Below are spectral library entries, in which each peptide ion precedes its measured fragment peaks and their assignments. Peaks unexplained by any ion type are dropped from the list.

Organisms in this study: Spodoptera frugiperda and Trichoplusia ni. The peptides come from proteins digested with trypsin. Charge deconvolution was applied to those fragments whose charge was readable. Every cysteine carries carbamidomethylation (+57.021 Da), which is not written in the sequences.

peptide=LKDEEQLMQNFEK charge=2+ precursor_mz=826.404
120.081 175 imm. F
129.102 999 y1-H2O
130.086 155 y1-NH3
147.113 283 y1
242.186 70 b2
258.145 88 y2-H2O
357.214 63 b3
423.224 65 y3
510.256 161 y8-H2O^2
537.266 124 y4
639.298 89 y10-H2O^2
648.300 55 y10^2
665.327 57 y5
796.364 115 y6
1020.470 84 y8-NH3
1410.616 83 y11
Confidence: 0.99